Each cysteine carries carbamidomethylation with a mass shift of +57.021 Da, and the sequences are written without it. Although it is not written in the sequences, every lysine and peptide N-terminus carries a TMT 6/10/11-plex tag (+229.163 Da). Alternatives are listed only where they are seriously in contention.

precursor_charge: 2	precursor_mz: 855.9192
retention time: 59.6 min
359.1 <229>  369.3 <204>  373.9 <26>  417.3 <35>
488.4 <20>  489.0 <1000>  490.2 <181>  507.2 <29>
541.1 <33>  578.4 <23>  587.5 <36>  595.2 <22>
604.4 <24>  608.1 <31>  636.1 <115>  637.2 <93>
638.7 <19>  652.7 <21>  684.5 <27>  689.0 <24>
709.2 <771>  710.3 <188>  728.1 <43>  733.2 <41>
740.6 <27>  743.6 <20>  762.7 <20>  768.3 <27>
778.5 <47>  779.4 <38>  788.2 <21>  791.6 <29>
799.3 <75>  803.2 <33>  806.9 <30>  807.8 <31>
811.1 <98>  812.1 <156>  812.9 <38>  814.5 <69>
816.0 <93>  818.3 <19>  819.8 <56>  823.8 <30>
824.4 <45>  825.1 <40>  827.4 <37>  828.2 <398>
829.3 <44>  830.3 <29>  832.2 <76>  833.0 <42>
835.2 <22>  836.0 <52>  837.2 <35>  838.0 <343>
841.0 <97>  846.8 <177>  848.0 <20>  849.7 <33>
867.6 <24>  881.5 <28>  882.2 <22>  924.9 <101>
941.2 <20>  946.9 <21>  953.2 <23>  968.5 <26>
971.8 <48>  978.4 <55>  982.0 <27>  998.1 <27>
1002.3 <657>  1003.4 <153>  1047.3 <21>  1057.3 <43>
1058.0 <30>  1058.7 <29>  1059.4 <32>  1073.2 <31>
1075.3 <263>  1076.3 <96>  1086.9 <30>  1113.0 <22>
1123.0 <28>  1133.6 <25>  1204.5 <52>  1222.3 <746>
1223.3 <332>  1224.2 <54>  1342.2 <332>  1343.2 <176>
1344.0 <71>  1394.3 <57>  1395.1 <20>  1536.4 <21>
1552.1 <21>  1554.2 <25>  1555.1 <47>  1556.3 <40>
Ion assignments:
* 595.2 = y5
* 709.2 = y7
* 978.4 = y10
* 1075.3 = y11
* 1222.3 = y12
* 489.0 = b3
* 636.1 = b4
* 733.2 = b5
* 1002.3 = b8
* 1059.4 = b9
* 1057.3 = y11-H2O
* 1204.5 = y12-H2O
* 812.1 = b6-H2O
* 608.1 = a4
* 846.8 = parent-H2O^2+
* 490.2 = b3 M+1
* 710.3 = y7 M+1
* 1003.4 = b8 M+1
* 1076.3 = y11 M+1
* 1223.3 = y12 M+1
Interpretation: SGDFPPGDGGPEPPR, very high, 99%
Mods: only the fixed ones; Elemental formula: C72[13C]4H112N19[15N]O25; Share of listed intensity explained: 53%

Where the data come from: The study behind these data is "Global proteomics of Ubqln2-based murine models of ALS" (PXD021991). The study's record names Homo sapiens and Mus musculus. The sample: material: hippocampus; tmt channels: Ubqln2 knockout and wild type littermates mixed; method: TMT10-plex SPS-MS3, Orbitrap Fusion; fraction: 5. The peptides come from proteins digested with trypsin. Frag. method: CID. Fragment m/z values are accurate only to about 0.5.